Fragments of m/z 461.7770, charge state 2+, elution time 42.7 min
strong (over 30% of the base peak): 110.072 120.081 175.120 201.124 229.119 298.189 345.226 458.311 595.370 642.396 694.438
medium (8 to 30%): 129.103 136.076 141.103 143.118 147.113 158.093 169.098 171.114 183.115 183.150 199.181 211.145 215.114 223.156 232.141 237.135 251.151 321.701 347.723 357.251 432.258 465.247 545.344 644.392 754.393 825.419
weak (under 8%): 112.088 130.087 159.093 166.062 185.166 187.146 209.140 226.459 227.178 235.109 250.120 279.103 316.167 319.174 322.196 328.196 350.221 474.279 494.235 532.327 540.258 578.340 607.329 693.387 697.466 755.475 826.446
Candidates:
  DLVHLLGR [very strong]
Modifications: none
Precursor error: -0.2 ppm
Bond coverage: 6 of 7
Ion assignments: 201.12 is a2+, 595.37 is y5+, 298.19 is y5++, 458.31 is y4+, 110.07 is imm H, 229.12 is b2+, 345.23 is y3+, 175.12 is y1+, 694.44 is y6+, 171.11 is LG internal, 143.12 is LG-CO internal, 232.14 is y2+, 251.15 is HL internal, 237.14 is VH internal, 347.72 is y6++, 199.18 is LL-CO internal, 465.25 is b4+, 158.09 is y1-NH3+, 223.16 is HL-CO internal, 215.11 is y2-NH3+, 350.22 is LVH internal, 112.09 is imm R-NH3, 328.20 is y3-NH3+, 227.18 is LL internal, 209.14 is VH-CO internal

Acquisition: The proteins had been digested by trypsin. The spectra were recorded with HCD fragmentation.